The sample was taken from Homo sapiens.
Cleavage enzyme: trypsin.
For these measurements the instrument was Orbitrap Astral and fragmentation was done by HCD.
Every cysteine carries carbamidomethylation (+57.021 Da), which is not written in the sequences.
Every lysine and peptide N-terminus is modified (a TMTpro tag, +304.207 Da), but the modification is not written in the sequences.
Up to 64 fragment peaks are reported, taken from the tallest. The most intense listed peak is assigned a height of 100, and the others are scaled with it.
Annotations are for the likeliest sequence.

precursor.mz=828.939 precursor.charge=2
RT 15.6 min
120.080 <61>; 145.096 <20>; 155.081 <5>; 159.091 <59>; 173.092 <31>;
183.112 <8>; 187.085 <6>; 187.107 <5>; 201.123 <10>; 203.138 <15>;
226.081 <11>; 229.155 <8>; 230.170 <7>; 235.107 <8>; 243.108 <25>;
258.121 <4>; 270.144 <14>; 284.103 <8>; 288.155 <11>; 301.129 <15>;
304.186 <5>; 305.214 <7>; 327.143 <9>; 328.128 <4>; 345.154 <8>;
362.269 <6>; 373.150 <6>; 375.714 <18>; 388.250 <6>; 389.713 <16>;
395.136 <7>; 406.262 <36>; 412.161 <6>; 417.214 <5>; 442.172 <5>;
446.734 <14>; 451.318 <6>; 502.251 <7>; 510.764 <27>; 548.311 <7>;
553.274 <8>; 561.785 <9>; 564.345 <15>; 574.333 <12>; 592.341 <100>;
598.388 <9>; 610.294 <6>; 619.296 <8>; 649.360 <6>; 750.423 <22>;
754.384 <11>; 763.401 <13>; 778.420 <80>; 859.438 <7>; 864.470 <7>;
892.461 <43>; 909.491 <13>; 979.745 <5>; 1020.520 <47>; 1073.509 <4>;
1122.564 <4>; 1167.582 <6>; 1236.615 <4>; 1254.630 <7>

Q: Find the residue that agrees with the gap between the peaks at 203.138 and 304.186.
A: Delta = 101.048; match: threonine (T) (residue mass 101.048).

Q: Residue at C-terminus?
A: Leucine or isoleucine, L/I.

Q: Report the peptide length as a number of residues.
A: 11 residues.

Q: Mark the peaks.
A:
y2+ 203.138
y3+ 304.186
b1+ 406.262
b2+ 592.341
b3+ 778.420
b4+ 892.461
b5+ 1020.520
b6+ 1167.582
b7+ 1254.630
b2-H2O+ 574.333
b7-H2O+ 1236.615
a2+ 564.345
a3+ 750.423
a4+ 864.470
internal TA-CO 145.096
internal TA-H2O 155.081
internal TA 173.092
internal VT-H2O 183.112
internal SV 187.107
internal VT 201.123
internal FS 235.107
internal NQ 243.108
internal SVT-H2O 270.144
internal SVT 288.155
internal WN 301.129
immonium F 120.080
immonium W 159.091
intact tag 305.214

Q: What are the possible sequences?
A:
  TWWNQFSVTAL, 0.99

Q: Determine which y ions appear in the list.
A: y2 and y3.